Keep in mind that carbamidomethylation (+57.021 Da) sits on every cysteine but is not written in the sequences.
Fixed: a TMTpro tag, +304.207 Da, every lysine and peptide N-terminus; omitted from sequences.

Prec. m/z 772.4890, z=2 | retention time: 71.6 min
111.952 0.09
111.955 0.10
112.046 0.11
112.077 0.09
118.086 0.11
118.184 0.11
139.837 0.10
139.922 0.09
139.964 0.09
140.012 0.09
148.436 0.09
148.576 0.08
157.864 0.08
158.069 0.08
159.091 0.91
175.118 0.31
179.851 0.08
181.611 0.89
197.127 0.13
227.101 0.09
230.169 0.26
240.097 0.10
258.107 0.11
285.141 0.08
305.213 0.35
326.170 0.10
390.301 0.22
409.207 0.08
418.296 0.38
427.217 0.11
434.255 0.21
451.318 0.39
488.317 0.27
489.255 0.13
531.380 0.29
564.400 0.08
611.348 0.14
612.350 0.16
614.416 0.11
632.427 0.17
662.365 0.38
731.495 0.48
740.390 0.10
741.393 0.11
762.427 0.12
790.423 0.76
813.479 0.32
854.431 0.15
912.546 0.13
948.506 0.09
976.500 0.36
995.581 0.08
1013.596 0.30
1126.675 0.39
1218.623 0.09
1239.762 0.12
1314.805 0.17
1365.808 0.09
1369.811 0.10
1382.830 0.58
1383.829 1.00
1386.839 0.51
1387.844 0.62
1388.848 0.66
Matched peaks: 175.12 is y1 +R | 488.32 is y4 +TVL | 813.48 is y7 +PVE | 912.55 is y8 +V | 1013.60 is y9 +T | 1126.68 is y10 +L | 418.30 is b1 +L | 531.38 is b2 +L | 632.43 is b3 +T | 731.50 is b4 +V | 995.58 is y9-H2O | 614.42 is b3-H2O | 390.30 is a1 | 326.17 is int(PVE) | 427.22 is int(PVET) | 305.21 is intact tag
Top hit: LLTVPVETVLR - firm, 99%
Mods: only the fixed ones
Calculated monoisotopic mass: 1542.9670 Da
Precursor error: -2.3 ppm
Share of listed intensity explained: 26%
Protein match: snRNA-activating protein complex subunit 4 (SNAPC4, Q5SXM2)
Location: 666-676
Measured neutral mass: 1542.963 Da

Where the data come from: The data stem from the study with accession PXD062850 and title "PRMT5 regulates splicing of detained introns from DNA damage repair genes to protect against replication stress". The sample analysed here came from Homo sapiens. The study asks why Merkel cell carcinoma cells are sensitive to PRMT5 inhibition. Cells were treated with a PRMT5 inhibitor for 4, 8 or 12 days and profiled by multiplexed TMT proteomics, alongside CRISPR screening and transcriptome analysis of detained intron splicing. Conditions of this sample: material: Merkel cell carcinoma cells. Protein digestion was performed with trypsin. The spectra come from Orbitrap Eclipse, and fragmentation was by HCD.